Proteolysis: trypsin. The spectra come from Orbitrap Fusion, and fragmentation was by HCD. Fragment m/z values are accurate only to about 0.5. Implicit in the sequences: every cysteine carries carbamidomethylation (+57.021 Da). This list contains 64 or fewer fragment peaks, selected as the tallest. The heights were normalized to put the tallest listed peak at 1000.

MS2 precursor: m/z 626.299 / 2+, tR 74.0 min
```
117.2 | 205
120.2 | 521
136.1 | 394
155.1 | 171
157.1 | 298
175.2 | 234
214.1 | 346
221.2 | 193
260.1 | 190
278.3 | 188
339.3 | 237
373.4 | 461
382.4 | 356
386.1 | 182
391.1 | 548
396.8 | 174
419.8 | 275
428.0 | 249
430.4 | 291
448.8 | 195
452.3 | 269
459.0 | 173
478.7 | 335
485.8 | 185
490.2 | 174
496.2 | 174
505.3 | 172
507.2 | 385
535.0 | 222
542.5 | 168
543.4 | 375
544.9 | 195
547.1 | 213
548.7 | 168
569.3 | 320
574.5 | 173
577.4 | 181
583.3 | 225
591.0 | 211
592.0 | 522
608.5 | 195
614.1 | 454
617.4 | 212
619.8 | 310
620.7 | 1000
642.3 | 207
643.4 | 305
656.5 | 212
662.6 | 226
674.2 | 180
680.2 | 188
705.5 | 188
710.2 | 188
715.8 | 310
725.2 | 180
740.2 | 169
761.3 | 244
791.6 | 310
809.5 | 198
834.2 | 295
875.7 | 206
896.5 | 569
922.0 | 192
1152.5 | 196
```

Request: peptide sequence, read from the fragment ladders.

Converting the precursor at m/z 626.299 (2+) to neutral mass gives 1250.583 Da.

y series, C-terminal residue first, counted from water plus a proton (19.018):
y1 175.2: +156.2 = R
y3 547.1: +371.9 = possibly W + W
y5 809.5: +262.4 = perhaps D + F, or D + M(+15.99), or M + M, or V + Y (order unknown)
y6 896.5: +87.0 = S
y ion 1152.5: +256.0 = possibly K/Q + K/Q
Whole peptide (MH+) minus the last y ion: 99.1 = V

b-ion series, N-terminus onward, starting at 1.007 (a proton):
b ion 157.1: +156.1 = perhaps R, or G + V (order unknown)
b ion 214.1: +57.0 = G

Joining the ladders at b 157.1 and y 1152.5: 57.0 = G
Joining the ladders at b 214.1 and y 896.5: 142.0 = possibly A + A

So far the sequence reads VGG[142.0 Da]S[262.4 Da][371.9 Da]R, with masses in place of the unread parts.

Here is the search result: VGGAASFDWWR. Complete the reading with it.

142.0 Da is AA, whose residues add up to 142.074.
262.4 Da is FD, whose residues add up to 262.095.
371.9 Da is WW, whose residues add up to 372.159.
The peptide's calculated mass is 1250.583 Da.

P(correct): 0.99
Ions assigned:
y1: 175.2
y3: 547.1
y5: 809.5
y6: 896.5
y6^2: 448.8
y10: 1152.5
b2: 157.1
b3: 214.1
parent-H2O^2: 617.4
imm F: 120.2